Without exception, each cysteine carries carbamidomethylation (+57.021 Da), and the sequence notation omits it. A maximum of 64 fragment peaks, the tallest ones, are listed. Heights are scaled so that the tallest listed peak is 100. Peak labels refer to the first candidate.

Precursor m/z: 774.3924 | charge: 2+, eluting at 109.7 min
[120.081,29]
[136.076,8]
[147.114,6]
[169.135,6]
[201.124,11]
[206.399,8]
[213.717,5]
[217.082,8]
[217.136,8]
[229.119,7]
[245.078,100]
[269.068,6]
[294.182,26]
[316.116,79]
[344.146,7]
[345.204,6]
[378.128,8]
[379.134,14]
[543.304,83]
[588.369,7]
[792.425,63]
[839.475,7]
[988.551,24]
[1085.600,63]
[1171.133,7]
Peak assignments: [(120.08, "imm(F)"), (136.08, "imm(Y)"), (147.11, "y1"), (201.12, "SL internal"), (217.08, "a2"), (245.08, "b2"), (294.18, "PPV internal"), (316.12, "b3"), (543.30, "y10++"), (792.43, "y7"), (988.55, "y9"), (1085.60, "y10")]
Best candidate: DEAFPPVPQSLGYK (probable)
Mods: none
Calculated mass: 1546.7668 Da
Matched intensity: 84%
Bond coverage: 6 of 13
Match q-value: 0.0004
Species: Homo sapiens
Order taken from the database: D1-E2, P6-V7, P8-Y13

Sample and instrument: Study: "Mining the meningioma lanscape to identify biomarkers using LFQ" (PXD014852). Organism(s): Homo sapiens. Conditions of this sample: material: brain tumor tissue; clinical group: meningioma. Digested with trypsin. These are HCD spectra acquired on Q Exactive.